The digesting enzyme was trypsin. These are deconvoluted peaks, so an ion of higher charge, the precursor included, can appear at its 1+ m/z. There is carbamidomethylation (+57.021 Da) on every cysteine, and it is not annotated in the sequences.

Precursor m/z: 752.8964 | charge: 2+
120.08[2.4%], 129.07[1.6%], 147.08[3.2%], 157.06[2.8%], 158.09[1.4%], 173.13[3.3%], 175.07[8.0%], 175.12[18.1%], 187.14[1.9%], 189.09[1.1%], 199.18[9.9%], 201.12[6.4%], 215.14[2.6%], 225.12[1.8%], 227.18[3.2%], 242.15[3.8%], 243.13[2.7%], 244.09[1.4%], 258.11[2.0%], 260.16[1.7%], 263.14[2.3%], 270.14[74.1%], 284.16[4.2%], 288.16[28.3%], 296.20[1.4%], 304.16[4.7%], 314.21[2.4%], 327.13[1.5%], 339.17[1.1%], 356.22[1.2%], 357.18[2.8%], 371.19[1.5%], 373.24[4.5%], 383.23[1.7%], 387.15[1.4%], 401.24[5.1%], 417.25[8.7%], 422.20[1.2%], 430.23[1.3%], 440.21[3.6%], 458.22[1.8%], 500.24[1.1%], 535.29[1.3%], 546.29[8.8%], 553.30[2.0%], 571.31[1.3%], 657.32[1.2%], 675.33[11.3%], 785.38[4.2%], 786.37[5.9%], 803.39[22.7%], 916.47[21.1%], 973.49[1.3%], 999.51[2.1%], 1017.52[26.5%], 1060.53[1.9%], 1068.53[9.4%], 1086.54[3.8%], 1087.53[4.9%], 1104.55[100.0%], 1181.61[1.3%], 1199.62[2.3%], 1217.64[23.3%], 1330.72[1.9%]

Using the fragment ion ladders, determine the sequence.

Precursor m/z 752.8964, charge 2+, neutral mass 1503.778 Da.

Stepping through the y ions from the C-terminus, beginning from water plus a proton (19.018):
y1 175.12: +156.10 = R
y2 304.16: +129.04 = E
y3 417.25: +113.09 = L/I
y4 546.29: +129.04 = E
y5 675.33: +129.04 = E
y6 803.39: +128.06 = Q
y7 916.47: +113.08 = L/I
y8 1017.52: +101.05 = T
y9 1104.55: +87.03 = S
y10 1217.64: +113.09 = L/I
y11 1330.72: +113.08 = L/I
Subtracting the last y ion from MH+: 174.07 = maybe S + S

Reading the b ions from the N-terminus, with a proton (1.007) as the start:
b2 175.07: +174.06 = maybe S + S
b3 288.16: +113.09 = L/I
b4 401.24: +113.08 = L/I

The steps fix <174.06>LLSTLQEELER, where a mass stands for residues that they leave open. L stands for leucine or isoleucine, which have the same mass.

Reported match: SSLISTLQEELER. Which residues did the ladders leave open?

The gap of 174.06 is SS, calculated 174.064.
Calculated mass 1503.778 Da; observed 1503.778 Da.

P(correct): 0.99
Fragment ions: 175.12 [y1], 304.16 [y2], 417.25 [y3], 546.29 [y4], 675.33 [y5], 803.39 [y6], 916.47 [y7], 1017.52 [y8], 1104.55 [y9], 1217.64 [y10], 1330.72 [y11], 175.07 [b2], 288.16 [b3], 401.24 [b4], 158.09 [y1-17], 657.32 [y5-18], 785.38 [y6-18], 786.37 [y6-17], 999.51 [y8-18], 1086.54 [y9-18], 1087.53 [y9-17], 1199.62 [y10-18], 157.06 [b2-18], 270.14 [b3-18], 383.23 [b4-18], 571.31 [b6-18], 147.08 [a2], 260.16 [a3], 373.24 [a4], 173.13 [int. SL-28], 187.14 [int. TL-28], 189.09 [int. ST], 199.18 [int. LI-28], 201.12 [int. SL], 215.14 [int. TL], 225.12 [int. EL-18], 227.18 [int. LI], 242.15 [int. LQ], 243.13 [int. EL], 258.11 [int. QE], 296.20 [int. SLI-18], 314.21 [int. SLI], 371.19 [int. LQE], 387.15 [int. QEE], 430.23 [int. STLQ]